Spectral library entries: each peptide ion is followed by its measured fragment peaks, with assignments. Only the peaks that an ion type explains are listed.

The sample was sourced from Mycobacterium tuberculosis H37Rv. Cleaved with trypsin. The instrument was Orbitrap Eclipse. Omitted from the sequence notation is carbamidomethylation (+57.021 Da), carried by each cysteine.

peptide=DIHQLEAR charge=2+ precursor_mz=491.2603
110.071|348 imm(H)
158.092|130 y1-NH3
175.119|475 y1
201.123|999 a2
229.119|123 b2
246.156|244 y2
366.177|86 b3
377.204|330 y6(2+)
488.280|234 y4
616.342|362 y5
Conf.: confident, 99%

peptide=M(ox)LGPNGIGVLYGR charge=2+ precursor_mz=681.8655
136.075|341 imm(Y)
175.119|639 y1
197.128|238 b2-CH4SO
232.141|135 y2
233.131|730 a2
254.150|177 b3-CH4SO
261.126|480 b2
318.148|219 b3
395.204|200 y3
508.288|268 y4
664.378|999 y6
777.457|185 y7
834.483|545 y8
948.531|215 y9
1028.552|126 y10-NH3
1045.574|678 y10
1102.597|821 y11
Conf.: confident, 99%

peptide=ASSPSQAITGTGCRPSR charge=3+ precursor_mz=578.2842
141.066|122 b2-H2O
159.077|103 b2
175.121|137 y1
228.099|86 b3-H2O
287.136|89 int SQA
295.142|71 int PSQ-H2O
313.153|77 int PSQ
359.205|104 y3
384.189|87 int PSQA
445.719|139 y8(2+)
496.242|415 y9(2+)
496.584|117 y14(3+)
496.919|138 y14(3+) 13C
552.784|437 y10(2+)
588.304|866 y11(2+)
643.329|88 y12-H2O(2+)
643.821|168 y12-NH3(2+)
652.332|433 y12(2+)
686.842|103 y13-H2O(2+)
687.340|122 y13-NH3(2+)
695.848|999 y13(2+)
744.375|892 y14(2+)
787.891|229 y15(2+)
831.410|74 y16(2+)
873.404|108 y8-NH3
974.448|138 y9-NH3
Conf.: confident, 99%